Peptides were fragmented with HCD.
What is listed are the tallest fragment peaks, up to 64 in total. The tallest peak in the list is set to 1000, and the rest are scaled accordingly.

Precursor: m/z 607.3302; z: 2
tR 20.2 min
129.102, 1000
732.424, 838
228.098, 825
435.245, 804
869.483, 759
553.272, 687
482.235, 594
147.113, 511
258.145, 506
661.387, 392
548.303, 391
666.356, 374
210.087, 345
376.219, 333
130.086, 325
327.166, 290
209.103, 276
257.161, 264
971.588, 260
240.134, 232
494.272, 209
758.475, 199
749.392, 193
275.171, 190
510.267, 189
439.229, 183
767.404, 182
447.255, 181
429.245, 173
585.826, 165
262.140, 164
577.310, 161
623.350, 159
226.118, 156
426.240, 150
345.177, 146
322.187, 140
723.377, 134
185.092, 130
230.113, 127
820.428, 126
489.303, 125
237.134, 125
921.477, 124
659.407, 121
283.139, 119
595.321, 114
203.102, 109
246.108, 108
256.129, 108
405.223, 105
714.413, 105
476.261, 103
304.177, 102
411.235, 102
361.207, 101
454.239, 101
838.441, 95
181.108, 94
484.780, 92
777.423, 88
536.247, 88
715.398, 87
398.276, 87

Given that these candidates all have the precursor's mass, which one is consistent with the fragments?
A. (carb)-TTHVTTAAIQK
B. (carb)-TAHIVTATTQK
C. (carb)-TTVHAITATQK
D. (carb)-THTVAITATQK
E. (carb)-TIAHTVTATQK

Candidate C.

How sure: 99%
Marked peaks: y1-H2O 129.10, y1-NH3 130.09, y1 147.11, int(HA-CO) 181.11, int(HA) 209.10, b2-H2O 228.10, int(TQ) 230.11, int(VH) 237.13, b2 246.11, y2-H2O 257.16, y2-NH3 258.15, y2 275.17, int(HAI) 322.19, b3-H2O 327.17, b3 345.18, y3 376.22, y8-H2O^2+ 426.24, y4-H2O 429.25, y8^2+ 435.25, y4 447.26, a4 454.24, b4 482.24, y9^2+ 484.78, y5 548.30, b5 553.27, y6 661.39, b6 666.36, y7-H2O 714.41, y7-NH3 715.40, y7 732.42, b7-H2O 749.39, b7 767.40, b8-H2O 820.43, b8 838.44, y8 869.48, b9-H2O 921.48